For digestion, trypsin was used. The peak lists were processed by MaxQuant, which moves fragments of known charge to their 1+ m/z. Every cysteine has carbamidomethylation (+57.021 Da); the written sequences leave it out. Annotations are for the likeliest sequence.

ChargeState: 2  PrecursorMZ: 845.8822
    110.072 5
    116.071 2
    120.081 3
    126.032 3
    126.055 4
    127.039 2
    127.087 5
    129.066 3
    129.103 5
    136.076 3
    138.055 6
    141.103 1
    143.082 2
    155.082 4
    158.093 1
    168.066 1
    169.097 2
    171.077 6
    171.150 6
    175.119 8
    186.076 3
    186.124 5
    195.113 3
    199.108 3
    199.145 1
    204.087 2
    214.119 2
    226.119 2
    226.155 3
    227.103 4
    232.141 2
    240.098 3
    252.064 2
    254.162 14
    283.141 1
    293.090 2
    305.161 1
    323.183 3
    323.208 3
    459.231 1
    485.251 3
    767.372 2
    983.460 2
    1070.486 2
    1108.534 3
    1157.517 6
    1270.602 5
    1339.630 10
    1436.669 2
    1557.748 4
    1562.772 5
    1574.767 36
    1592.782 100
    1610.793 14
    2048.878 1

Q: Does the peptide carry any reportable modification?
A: Yes. What should be reported: phosphorylation on S3.

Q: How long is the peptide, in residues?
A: Its length is 15 residues.

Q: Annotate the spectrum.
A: 175.119 = y1 +R | 485.251 = y3 +YF | 983.460 = y9 | 1070.486 = y10 +S | 1157.517 = y11 +S | 1270.602 = y12 +I | 254.162 = b2 +RP | 158.093 = y1-NH3 | 305.161 = y2-NH3 | 1339.630 = y13-H3PO4 | 1436.669 = y14-H3PO4 | 323.183 = b3-H3PO4 | 1108.534 = b12-H3PO4 | 226.119 = internal PGA | 283.141 = internal GPGA | 120.081 = Imm-F | 136.076 = Imm-Y

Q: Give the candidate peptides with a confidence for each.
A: RPS[Phospho]ISSGPGASEYFR
Conf.: 99%

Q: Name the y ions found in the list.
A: y1, y3, y9, y10, y11 and y12.